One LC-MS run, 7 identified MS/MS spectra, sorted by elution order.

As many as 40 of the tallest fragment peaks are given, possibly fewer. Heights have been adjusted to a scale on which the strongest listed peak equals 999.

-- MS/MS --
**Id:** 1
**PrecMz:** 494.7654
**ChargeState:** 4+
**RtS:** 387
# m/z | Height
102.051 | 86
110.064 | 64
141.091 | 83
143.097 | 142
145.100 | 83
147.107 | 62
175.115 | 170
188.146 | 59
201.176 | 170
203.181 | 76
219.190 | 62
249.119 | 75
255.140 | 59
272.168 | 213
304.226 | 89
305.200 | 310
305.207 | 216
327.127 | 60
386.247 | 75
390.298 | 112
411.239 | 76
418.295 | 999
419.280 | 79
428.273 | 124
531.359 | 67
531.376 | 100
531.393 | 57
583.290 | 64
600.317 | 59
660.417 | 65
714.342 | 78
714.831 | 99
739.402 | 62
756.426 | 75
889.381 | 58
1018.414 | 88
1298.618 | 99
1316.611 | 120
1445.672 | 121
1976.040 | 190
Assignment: [iTRAQ8plex]-LIESQETDRGDRPR 0.99
Modified residues: an iTRAQ 8-plex tag on the N-terminus | Backbone bonds with an ion: 8 of 13 | Residues whose order the peaks leave open: S4-D8, G10-D11
Peak labels: 175.115 = y1; 255.140 = y2-NH3; 272.168 = y2; 305.207 = whole tag; 390.298 = a1; 411.239 = y3-NH3; 418.295 = b1; 428.273 = y3; 531.376 = b2; 583.290 = y5-NH3; 600.317 = y5; 660.417 = b3; 714.342 = y12-H2O++; 714.831 = y12-NH3++; 739.402 = y6-NH3; 756.426 = y6; 1298.618 = y11-H2O; 1316.611 = y11; 1445.672 = y12; 1976.040 = p

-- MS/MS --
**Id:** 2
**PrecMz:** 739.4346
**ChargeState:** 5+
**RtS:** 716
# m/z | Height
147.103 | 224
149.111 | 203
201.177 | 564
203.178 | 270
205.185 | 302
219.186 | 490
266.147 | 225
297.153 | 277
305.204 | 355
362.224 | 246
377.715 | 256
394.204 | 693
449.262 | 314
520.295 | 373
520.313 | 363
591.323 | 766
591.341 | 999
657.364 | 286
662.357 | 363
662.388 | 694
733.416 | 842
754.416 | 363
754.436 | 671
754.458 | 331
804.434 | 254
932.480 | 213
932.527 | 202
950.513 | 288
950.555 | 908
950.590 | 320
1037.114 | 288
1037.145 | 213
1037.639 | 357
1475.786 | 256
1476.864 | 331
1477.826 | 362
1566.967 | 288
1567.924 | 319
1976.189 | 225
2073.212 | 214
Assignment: [iTRAQ8plex]-GSAAAAAQQQK[iTRAQ8plex]PPAQLPSK[iTRAQ8plex]PVPPSQAVR 0.90
Modified residues: an iTRAQ 8-plex tag on the N-terminus, an iTRAQ 8-plex tag on K11 and an iTRAQ 8-plex tag on K19 | Backbone bonds with an ion: 11 of 27 | Residues whose order the peaks leave open: G1-S2, A7-Q8, Q9-K11, P13-K19, P20-V21, P23-R28
Peak labels: 377.715 = y7++; 449.262 = b2; 520.295 = b3; 591.341 = b4; 657.364 = y6; 662.388 = b5; 733.416 = b6; 754.416 = y7; 932.527 = b8; 950.555 = y9; 1037.114 = y17++; 1976.189 = y16; 2073.212 = y17

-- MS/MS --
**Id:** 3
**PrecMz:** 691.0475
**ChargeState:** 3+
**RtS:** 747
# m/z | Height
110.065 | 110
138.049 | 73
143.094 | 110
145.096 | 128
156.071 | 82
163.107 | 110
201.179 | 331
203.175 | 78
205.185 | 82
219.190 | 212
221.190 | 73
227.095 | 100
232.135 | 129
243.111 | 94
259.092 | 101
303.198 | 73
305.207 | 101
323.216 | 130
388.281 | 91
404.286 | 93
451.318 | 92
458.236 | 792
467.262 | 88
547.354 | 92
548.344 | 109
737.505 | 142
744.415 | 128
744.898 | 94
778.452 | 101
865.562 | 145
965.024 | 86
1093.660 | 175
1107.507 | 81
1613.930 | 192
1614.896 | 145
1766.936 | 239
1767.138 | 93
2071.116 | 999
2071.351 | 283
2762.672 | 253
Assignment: [iTRAQ8plex]-K[iTRAQ8plex]QVEIEYDPEGR 0.90
Modified residues: an iTRAQ 8-plex tag on the N-terminus and an iTRAQ 8-plex tag on K1 | Backbone bonds with an ion: 5 of 11 | Residues whose order the peaks leave open: I5-D8, P9-R12
Peak labels: 458.236 = y4; 547.354 = b4++; 737.505 = b1; 865.562 = b2; 1107.507 = y9; 1613.930 = b8

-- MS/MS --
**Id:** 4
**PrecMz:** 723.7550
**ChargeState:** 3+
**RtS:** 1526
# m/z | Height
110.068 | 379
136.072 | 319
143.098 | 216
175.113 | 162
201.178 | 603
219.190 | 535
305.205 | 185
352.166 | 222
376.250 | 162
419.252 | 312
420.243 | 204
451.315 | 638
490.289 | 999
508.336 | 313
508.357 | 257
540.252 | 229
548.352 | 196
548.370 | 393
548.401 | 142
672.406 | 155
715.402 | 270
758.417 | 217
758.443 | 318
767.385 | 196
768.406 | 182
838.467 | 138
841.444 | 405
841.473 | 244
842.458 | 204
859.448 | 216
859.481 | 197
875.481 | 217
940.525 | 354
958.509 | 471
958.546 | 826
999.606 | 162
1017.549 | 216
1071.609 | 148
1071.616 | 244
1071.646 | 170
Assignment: [iTRAQ8plex]-NAPQGSVLVGAISYGK[iTRAQ8plex] 0.99
Modified residues: an iTRAQ 8-plex tag on the N-terminus and an iTRAQ 8-plex tag on K16 | Backbone bonds with an ion: 9 of 15 | Residues whose order the peaks leave open: P3-Q4, G5-S6, V9-I12, S13-Y14
Peak labels: 136.072 = imm. Y; 419.252 = b1; 451.315 = y1; 490.289 = b2; 508.336 = y2; 715.402 = b4; 758.443 = y4; 841.444 = b6-H2O; 859.448 = b6; 940.525 = b7-H2O; 958.509 = b7; 1071.609 = b8

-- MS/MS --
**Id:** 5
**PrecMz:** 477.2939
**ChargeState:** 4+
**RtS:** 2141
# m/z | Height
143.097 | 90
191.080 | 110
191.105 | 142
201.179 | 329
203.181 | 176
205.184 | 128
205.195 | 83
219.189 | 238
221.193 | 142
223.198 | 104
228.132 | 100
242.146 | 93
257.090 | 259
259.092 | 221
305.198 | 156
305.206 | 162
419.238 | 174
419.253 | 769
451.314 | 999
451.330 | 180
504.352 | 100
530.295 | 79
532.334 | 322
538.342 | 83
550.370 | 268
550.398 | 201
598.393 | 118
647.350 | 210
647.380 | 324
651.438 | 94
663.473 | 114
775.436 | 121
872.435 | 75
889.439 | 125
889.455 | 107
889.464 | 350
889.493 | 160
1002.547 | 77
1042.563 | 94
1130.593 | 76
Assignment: [iTRAQ8plex]-NLDQNIGALLVK[iTRAQ8plex] 0.99
Modified residues: an iTRAQ 8-plex tag on the N-terminus and an iTRAQ 8-plex tag on K12 | Backbone bonds with an ion: 10 of 11 | Residues whose order the peaks leave open: G7-A8
Peak labels: 228.132 = int NI; 419.253 = b1; 451.314 = y1; 504.352 = a2; 532.334 = b2; 550.398 = y2; 647.380 = b3; 663.473 = y3; 775.436 = b4; 872.435 = b5-NH3; 889.464 = b5; 1002.547 = b6; 1042.563 = b7-NH3; 1130.593 = b8

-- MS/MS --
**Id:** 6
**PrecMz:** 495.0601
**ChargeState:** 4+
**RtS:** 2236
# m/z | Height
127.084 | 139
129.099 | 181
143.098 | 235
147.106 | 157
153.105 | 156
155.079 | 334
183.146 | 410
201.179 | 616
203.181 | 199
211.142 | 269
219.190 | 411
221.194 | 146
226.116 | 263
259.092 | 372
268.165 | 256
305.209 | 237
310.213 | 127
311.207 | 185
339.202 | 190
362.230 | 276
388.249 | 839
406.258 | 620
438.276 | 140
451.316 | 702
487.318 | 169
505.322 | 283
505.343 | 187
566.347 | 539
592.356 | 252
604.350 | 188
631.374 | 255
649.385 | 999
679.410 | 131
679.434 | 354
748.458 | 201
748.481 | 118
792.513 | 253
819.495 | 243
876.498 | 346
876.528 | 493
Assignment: [iTRAQ8plex]-TVSGVAGPLVILDK[iTRAQ8plex] 0.99
Modified residues: an iTRAQ 8-plex tag on the N-terminus and an iTRAQ 8-plex tag on K14 | Backbone bonds with an ion: 11 of 13 | Residues whose order the peaks leave open: P8-V10
Peak labels: 211.142 = int PL; 268.165 = int GPL; 310.213 = int PLV; 339.202 = int AGPL; 388.249 = y4-NH3++; 406.258 = b1; 451.316 = y1; 487.318 = b2-H2O; 505.322 = b2; 566.347 = y2; 592.356 = b3; 631.374 = b4-H2O; 649.385 = b4; 679.434 = y3; 748.458 = b5; 792.513 = y4; 819.495 = b6; 876.498 = b7

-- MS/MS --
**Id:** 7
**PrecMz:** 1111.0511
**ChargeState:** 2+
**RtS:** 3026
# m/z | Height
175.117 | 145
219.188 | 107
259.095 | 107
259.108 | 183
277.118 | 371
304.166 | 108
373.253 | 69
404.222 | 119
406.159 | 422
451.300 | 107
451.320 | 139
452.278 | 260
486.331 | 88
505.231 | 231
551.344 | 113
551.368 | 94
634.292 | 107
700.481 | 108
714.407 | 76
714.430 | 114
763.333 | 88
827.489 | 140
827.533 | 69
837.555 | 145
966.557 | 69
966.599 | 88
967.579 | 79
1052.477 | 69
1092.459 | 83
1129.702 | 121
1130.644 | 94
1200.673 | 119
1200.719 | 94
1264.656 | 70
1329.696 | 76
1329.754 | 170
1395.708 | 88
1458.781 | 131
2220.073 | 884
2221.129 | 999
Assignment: [Acetyl]-SFEVEEEEAYEHTLLVVR 0.99
Modified residues: acetylation on the N-terminus | Backbone bonds with an ion: 11 of 17 | Residues whose order the peaks leave open: S1-F2, A9-Y10, E11-H12, T13-L14
Peak labels: 175.117 = y1; 259.108 = b2-H2O; 277.118 = b2; 373.253 = y3; 406.159 = b3; 486.331 = y4; 505.231 = b4; 700.481 = y6; 966.557 = y8; 1200.673 = y10; 1329.696 = y11; 1458.781 = y12
Looks chimeric with: [iTRAQ8plex]-FVYLMGADDINLDK[iTRAQ8plex]/2 at m/z 1111.60, with 451.320 = y1; 551.344 = b2; 714.407 = b3; 827.489 = b4; 1264.656 = y9; 1395.708 = y10

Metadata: In terms of species, the sample is from Arachis hypogaea. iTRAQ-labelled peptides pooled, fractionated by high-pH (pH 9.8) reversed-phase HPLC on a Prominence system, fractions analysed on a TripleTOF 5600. Recorded for this sample: run type: fraction series; material: shell; extract: high-pH reversed-phase peptide fraction; itraq channels: mixed treatment conditions. The peptides result from digestion with trypsin. What were the spectra measured on? TripleTOF 5600.